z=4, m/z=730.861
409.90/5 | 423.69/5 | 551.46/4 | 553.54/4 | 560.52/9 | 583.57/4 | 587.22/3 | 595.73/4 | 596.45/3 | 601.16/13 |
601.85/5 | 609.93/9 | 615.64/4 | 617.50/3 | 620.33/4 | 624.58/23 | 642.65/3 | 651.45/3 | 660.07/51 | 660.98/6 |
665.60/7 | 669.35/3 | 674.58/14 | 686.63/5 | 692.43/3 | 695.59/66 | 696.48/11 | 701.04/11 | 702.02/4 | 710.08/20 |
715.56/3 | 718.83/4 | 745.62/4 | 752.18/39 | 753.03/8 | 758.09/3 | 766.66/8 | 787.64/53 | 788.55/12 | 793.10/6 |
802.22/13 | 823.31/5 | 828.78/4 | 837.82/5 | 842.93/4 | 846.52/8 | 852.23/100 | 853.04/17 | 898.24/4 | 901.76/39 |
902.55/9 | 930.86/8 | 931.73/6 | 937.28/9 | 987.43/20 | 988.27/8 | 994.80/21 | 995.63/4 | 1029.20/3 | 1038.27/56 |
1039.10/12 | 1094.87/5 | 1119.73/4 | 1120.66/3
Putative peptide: TKGEGM(ox)ILSDAVEAIAAYDDGTIDLHAK
Conf.: high
Formula: C125H202N32O46S
Calculated monoisotopic mass: 2919.4172 Da
Explained intensity: 68%
Bonds covered: 11 of 27
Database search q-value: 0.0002
Precursor neutral mass: 2919.415 Da
Order taken from the database: T1-M6, Y18-K28
What each peak is:
m/z 624.58: y11^2
m/z 660.07: y12^2
m/z 695.59: y13^2
m/z 752.18: y14^2
m/z 787.64: y15^2
m/z 852.23: y16^2
m/z 901.76: y17^2
m/z 937.28: y18^2
m/z 994.80: y19^2
m/z 1038.27: y20^2
m/z 620.33: b6
m/z 846.52: b8
m/z 1119.73: b11
m/z 560.52: b11^2
m/z 609.93: b12^2
m/z 674.58: b13^2
m/z 710.08: b14^2
m/z 802.22: b16^2
m/z 701.04: b14-18^2
m/z 1120.66: b11+i

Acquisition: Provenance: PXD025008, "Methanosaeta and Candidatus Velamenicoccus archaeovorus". Conditions of this sample: run type: fraction series; organism: Methanosaeta and Candidatus Velamenicoccus archaeovorus (enrichment culture); material: cells; medium: methanogenic medium with limonene as carbon source; extract: 10 000 S pellet (10kS cells); fraction: gel slice 01. Digestion enzyme: trypsin. For these measurements the instrument was LTQ Orbitrap Velos and fragmentation was done by CID. Fragment m/z values are accurate only to about 0.5.